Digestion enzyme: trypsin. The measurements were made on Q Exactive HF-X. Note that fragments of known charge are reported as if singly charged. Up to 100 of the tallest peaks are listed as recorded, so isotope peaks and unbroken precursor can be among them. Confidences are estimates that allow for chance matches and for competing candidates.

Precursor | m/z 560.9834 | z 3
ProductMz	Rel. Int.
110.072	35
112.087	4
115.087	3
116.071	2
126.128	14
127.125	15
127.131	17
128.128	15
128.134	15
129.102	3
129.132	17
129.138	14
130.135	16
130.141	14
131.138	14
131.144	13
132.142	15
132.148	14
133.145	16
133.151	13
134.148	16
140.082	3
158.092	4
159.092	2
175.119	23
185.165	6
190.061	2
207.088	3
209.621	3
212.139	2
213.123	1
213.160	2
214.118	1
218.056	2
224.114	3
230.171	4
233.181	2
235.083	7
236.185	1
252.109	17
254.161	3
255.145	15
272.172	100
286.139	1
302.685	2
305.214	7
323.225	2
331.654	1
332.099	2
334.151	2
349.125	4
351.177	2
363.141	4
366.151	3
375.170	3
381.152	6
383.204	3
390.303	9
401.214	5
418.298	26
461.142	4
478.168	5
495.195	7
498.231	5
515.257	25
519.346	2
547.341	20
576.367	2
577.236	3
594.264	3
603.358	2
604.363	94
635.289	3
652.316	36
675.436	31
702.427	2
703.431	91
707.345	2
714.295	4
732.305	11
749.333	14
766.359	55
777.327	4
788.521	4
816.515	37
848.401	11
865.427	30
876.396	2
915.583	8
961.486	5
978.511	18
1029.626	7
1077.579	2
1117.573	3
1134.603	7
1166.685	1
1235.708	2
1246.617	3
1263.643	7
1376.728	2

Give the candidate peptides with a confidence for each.
1) (+304.21)-LEGVLVNHNEPR | 0.99

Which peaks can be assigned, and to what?
175.12 is y1, 272.17 is y2, 401.21 is y3, 515.26 is y4, 652.32 is y5, 766.36 is y6, 865.43 is y7, 978.51 is y8, 1077.58 is y9, 1134.60 is y10, 1263.64 is y11, 418.30 is b1, 547.34 is b2, 604.36 is b3, 703.43 is b4, 816.52 is b5, 915.58 is b6, 1029.63 is b7, 1166.69 is b8, 158.09 is y1-NH3, 254.16 is y2-H2O, 255.15 is y2-NH3, 383.20 is y3-H2O, 498.23 is y4-NH3, 635.29 is y5-NH3, 749.33 is y6-NH3, 375.17 is y6-NH3²⁺, 848.40 is y7-NH3, 961.49 is y8-NH3, 1117.57 is y10-NH3, 1246.62 is y11-NH3, 390.30 is a1, 519.35 is a2, 576.37 is a3, 675.44 is a4, 788.52 is a5, 185.17 is int VL-CO, 213.16 is int VL, 214.12 is int VN, 224.11 is int NH-CO, 252.11 is int NH, 286.14 is int EGV, 351.18 is int VNH, 363.14 is int HNE-H2O, 366.15 is int NHN, 381.15 is int HNE, 495.20 is int NHNE, 110.07 is H immonium, 112.09 is R-NH3 immonium, 305.21 is tag ion, 126.13 is tag reporter, 127.13 is tag reporter, 127.13 is tag reporter, 128.13 is tag reporter, 128.13 is tag reporter, 129.13 is tag reporter, 129.14 is tag reporter, 130.14 is tag reporter, 130.14 is tag reporter, 131.14 is tag reporter, 131.14 is tag reporter, 132.14 is tag reporter, 132.15 is tag reporter, 133.15 is tag reporter, 133.15 is tag reporter, 134.15 is tag reporter

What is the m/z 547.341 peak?
mz=547.341; ion=b2; description=the first 2 residues (LE), charge 1+